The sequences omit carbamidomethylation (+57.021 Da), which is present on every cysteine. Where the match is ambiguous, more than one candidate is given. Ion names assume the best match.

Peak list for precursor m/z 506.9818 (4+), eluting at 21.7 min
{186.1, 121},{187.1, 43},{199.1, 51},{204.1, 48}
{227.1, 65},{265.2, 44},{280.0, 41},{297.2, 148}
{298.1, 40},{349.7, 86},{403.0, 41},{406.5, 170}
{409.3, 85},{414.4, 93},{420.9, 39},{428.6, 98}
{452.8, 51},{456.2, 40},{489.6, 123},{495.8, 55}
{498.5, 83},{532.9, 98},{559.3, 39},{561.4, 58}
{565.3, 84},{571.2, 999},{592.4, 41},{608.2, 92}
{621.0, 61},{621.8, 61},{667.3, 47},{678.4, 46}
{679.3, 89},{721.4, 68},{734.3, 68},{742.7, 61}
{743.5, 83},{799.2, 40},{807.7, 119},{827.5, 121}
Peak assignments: y2-H2O 186.1; y2 204.1; b3-H2O 297.2; y6(2+) 349.7; y7(2+) 406.5; y11(3+) or y4-H2O 414.4; y5 561.4; y15(3+) 571.2; y10(2+) 592.4; y11(2+) 621.0; y12(2+) 678.4; y14(2+) 807.7
Best candidate: EGQPEEDGKEDLHEEVGK - 99%
Theoretical neutral mass: 2023.8971 Da | Precursor error: +0.5 ppm | Cleavages seen: 9 of 17 | Source protein: High mobility group nucleosome-binding domain-containing protein 5 (Hmgn5, Q9JL35) | Protein positions: 237-254 | Measured neutral mass: 2023.898 Da | Order not fixed by the main ion series: E1-Q3, K9-D11, E14-V16, G17-K18

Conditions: Sample from Mus musculus. Conditions of this sample: material: oncogene-expressing (E1A, HRas G12V) mouse embryonic fibroblasts; genotype: control shRNA (Renilla); medium: DMEM with 10% FBS. The protein sample was treated with trypsin for digestion. Spectra were acquired by HCD fragmentation; the instrument was Orbitrap Eclipse. Low-resolution MS/MS; allow 0.5 m/z on fragment masses.